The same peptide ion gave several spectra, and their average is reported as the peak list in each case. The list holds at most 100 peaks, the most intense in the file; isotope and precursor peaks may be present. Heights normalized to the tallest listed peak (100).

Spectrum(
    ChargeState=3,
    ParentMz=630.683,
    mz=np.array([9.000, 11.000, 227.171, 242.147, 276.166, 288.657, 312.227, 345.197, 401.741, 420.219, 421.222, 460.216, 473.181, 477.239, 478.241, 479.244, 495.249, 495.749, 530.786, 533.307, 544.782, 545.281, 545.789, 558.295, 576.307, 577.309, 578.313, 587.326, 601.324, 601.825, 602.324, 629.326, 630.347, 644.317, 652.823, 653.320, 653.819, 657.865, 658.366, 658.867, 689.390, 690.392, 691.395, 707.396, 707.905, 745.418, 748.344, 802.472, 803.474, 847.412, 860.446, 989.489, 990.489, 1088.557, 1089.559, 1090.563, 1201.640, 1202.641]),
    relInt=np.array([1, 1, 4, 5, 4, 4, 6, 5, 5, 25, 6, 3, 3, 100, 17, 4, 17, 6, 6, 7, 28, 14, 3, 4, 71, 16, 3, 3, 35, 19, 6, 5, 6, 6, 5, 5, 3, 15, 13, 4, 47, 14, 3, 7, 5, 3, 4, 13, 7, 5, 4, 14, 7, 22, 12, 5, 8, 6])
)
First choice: LQFKDIDEVILVGGSTR
Estimated probability: 0.99
Mods: none; Share of listed intensity explained: 91%
Peak labels: 227.171 [internal-IL] | 242.147 [b(2)] | 276.166 [y(2)] | 288.657 [y(6)²⁺] | 345.197 [y(7)²⁺] | 401.741 [y(8)²⁺] | 420.219 [y(4)] | 421.222 [y(4) 13C] | 460.216 [y(5)-NH3] | 473.181 [internal-DIDE] | 477.239 [y(5)] | 478.241 [y(5) 13C] | 479.244 [y(5) 13C2] | 495.249 [b(8)²⁺] | 495.749 [b(8)²⁺ 13C] | 544.782 [b(9)²⁺] | 545.281 [b(9)²⁺ 13C] | 545.789 [b(9)²⁺ 13C2] | 558.295 [y(6)-H2O] | 576.307 [y(6)] | 577.309 [y(6) 13C] | 578.313 [y(6) 13C2] | 601.324 [b(10)²⁺] | 601.825 [b(10)²⁺ 13C] | 602.324 [b(10)²⁺ 13C2] | 657.865 [b(11)²⁺] | 658.366 [b(11)²⁺ 13C] | 658.867 [b(11)²⁺ 13C2] | 689.390 [y(7)] | 690.392 [y(7) 13C] | 691.395 [y(7) 13C2] | 707.396 [b(12)²⁺] | 707.905 [b(12)²⁺ 13C] | 745.418 [b(6)] | 802.472 [y(8)] | 803.474 [y(8) 13C] | 860.446 [b(7)] | 989.489 [b(8)] | 990.489 [b(8) 13C] | 1088.557 [b(9)] | 1089.559 [b(9) 13C] | 1090.563 [b(9) 13C2] | 1201.640 [b(10)] | 1202.641 [b(10) 13C]

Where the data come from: Species of origin: Zea mays. These are CID spectra.